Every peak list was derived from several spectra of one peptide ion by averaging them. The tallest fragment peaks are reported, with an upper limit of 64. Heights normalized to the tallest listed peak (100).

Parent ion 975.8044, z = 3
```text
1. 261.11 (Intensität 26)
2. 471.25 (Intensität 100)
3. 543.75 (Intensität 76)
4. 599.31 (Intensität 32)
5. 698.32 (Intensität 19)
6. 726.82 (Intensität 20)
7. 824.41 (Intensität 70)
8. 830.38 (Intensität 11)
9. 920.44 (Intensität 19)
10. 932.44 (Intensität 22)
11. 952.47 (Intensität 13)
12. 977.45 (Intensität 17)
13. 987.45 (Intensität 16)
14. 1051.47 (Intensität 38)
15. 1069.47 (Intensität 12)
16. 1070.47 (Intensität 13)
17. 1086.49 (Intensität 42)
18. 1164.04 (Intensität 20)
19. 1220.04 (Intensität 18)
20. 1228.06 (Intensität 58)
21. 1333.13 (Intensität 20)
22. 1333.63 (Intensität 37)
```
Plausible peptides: {"QPPHAGGGQQQPPDGPPAQQQPQQPIQN": 0.90}
Modifications: none; Chemical formula: C124H189N41O42; Monoisotopic mass: 2924.3914 Da; Cleavages seen: 9 of 27
What each peak is:
```text
1. 261.11 (Intensität 26) "y2"
2. 471.25 (Intensität 100) "y4"
3. 543.75 (Intensität 76) "b11++"
4. 599.31 (Intensität 32) "y5"
5. 698.32 (Intensität 19) "b14++"
6. 726.82 (Intensität 20) "b15++"
7. 824.41 (Intensität 70) "y7"
8. 830.38 (Intensität 11) "b9"
9. 920.44 (Intensität 19) "?"
10. 932.44 (Intensität 22) "?"
11. 952.47 (Intensität 13) "y8"
12. 977.45 (Intensität 17) "?"
13. 987.45 (Intensität 16) "b20++"
14. 1051.47 (Intensität 38) "b21++"
15. 1069.47 (Intensität 12) "b11-NH3"
16. 1070.47 (Intensität 13) "b11-NH3 13C"
17. 1086.49 (Intensität 42) "b11"
18. 1164.04 (Intensität 20) "b23++"
19. 1220.04 (Intensität 18) "?"
20. 1228.06 (Intensität 58) "b24++"
21. 1333.13 (Intensität 20) "b26++"
22. 1333.63 (Intensität 37) "b26++ 13C"
```

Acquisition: Sample: Zea mays. Fragmented using CID.